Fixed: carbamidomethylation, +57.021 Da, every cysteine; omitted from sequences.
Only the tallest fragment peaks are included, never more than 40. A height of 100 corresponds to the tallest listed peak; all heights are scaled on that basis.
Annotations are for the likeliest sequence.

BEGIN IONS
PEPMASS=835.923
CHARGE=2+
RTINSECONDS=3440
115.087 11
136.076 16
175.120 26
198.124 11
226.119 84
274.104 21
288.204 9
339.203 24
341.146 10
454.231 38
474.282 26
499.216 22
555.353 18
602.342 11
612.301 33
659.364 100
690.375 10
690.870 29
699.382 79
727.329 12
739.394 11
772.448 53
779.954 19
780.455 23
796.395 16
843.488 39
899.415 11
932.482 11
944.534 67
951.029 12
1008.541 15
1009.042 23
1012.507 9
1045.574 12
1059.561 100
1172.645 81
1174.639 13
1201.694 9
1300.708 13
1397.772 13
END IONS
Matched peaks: 175.120 y1; 198.124 PQ-CO internal; 226.119 PQ internal; 274.104 b3; 288.204 y2; 339.203 PQL internal; 341.146 DPQ internal; 454.231 DPQL internal; 474.282 y3; 499.216 b5; 602.342 y4; 612.301 b6; 659.364 y5; 690.375 y12-H2O^2+; 690.870 y12-NH3^2+; 699.382 y12^2+; 727.329 b7; 772.448 y6; 843.488 y7; 899.415 b9; 944.534 y8; 1012.507 b10; 1059.561 y9; 1172.645 y10; 1300.708 y11
Candidates, best first: {"TGDPQLDTAIGQWLR": 0.90}
Modifications: none; Formula: C73H115N21O24; Source protein: Glucose 1,6-bisphosphate synthase (PGM2L1, Q6PCE3); Location: 20-34; Precursor neutral mass: 1669.831 Da

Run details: Organism: Homo sapiens. Fragmentation type: HCD.